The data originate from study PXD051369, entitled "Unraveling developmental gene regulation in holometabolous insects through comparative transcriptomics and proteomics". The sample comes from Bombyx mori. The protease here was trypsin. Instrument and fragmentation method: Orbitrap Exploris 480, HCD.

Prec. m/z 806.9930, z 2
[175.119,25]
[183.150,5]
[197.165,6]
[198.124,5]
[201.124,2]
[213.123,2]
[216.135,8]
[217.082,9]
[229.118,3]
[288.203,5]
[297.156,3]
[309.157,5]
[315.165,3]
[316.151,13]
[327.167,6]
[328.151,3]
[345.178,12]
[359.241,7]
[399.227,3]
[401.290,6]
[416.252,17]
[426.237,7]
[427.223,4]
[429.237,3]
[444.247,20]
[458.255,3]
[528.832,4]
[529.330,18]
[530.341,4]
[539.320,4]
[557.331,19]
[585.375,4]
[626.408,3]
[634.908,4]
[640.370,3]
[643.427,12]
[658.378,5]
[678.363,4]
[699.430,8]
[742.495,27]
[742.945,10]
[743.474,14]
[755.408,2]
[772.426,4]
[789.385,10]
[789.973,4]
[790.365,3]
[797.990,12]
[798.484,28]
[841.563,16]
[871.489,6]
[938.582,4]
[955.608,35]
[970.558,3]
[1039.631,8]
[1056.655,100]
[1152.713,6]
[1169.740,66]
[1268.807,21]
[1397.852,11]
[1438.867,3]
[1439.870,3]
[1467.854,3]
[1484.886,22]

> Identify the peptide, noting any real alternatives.
KSEVITNVVNKLIR
Assignment confidence: firm, 99%

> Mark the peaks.
175.119 = y1, 288.203 = y2, 401.290 = y3, 643.427 = y5, 742.495 = y6, 841.563 = y7, 955.608 = y8, 1056.655 = y9, 528.832 = y9²⁺, 1169.740 = y10, 585.375 = y10²⁺, 1268.807 = y11, 634.908 = y11²⁺, 1397.852 = y12, 699.430 = y12²⁺, 1484.886 = y13, 742.945 = y13²⁺, 216.135 = b2, 345.178 = b3, 444.247 = b4, 557.331 = b5, 658.378 = b6, 772.426 = b7, 871.489 = b8, 970.558 = b9, 1438.867 = b13, 938.582 = y8-NH3, 1039.631 = y9-NH3, 1152.713 = y10-NH3, 1467.854 = y13-NH3, 198.124 = b2-H2O, 327.167 = b3-H2O, 328.151 = b3-NH3, 426.237 = b4-H2O, 427.223 = b4-NH3, 539.320 = b5-H2O, 640.370 = b6-H2O, 416.252 = a4, 797.990 = precursor-H2O²⁺, 798.484 = precursor-NH3²⁺, 201.124 = internal EV-CO, 217.082 = internal SE, 229.118 = internal EV, 297.156 = internal TNV-H2O, 315.165 = internal TNV, 316.151 = internal SEV, 429.237 = internal SEVI, 1439.870 = b13 13C

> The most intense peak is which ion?
The identity of the m/z 1056.655 peak is y9: the last 9 residues (TNVVNKLIR), charge 1+.

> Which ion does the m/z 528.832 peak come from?
Peak m/z 528.832 -> y9²⁺: the last 9 residues (TNVVNKLIR), charge 2+.